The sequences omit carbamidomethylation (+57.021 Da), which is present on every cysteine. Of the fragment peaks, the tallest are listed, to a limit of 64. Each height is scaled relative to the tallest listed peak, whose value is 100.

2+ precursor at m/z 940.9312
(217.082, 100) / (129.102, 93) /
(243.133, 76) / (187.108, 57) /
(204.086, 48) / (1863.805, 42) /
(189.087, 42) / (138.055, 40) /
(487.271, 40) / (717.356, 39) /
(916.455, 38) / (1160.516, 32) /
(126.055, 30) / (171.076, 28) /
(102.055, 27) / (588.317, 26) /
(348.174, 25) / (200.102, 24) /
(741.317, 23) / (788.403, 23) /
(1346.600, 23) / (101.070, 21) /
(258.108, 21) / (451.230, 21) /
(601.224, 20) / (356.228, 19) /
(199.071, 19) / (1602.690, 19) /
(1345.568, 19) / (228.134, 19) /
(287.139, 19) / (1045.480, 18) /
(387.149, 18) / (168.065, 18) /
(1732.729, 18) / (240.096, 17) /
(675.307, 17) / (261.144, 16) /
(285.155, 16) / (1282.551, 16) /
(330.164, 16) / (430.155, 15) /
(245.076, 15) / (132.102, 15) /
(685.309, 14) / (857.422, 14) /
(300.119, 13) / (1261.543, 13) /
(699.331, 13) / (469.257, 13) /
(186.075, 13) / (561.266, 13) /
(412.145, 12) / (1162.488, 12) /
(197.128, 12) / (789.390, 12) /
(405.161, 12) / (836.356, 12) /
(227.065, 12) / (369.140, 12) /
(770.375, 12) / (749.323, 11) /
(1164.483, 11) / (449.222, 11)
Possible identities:
- LNKMTEAQEDGQSTSEL | confident, 99%
PTMs: none
Calculated monoisotopic mass: 1879.8469 Da
Mass error: +0.5 ppm
Share of listed intensity explained: 37%
Bonds covered: 13 of 16
Protein: Endoplasmin (Hsp90b1, P08113)
Protein positions: 175-191
Organism: Mus musculus
Labelled peaks:
132.102: y1
261.144: y2
348.174: y3
449.222: y4
836.356: y8
1164.483: y11
228.134: b2
356.228: b3
487.271: b4
588.317: b5
717.356: b6
788.403: b7
916.455: b8
1045.480: b9
1160.516: b10
243.133: y2-H2O
330.164: y3-H2O
469.257: b4-H2O
770.375: b7-H2O
1602.690: b15-H2O
1732.729: b16-NH3
405.161: internal-STSE
430.155: internal-QEDG
101.070: immonium Q
102.055: immonium E

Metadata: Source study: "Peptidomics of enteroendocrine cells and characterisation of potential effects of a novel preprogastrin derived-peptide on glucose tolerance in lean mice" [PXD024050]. Sample organism: Mus musculus. Measurement was carried out with no protease digestion. Measurements were performed with Q Exactive as the instrument.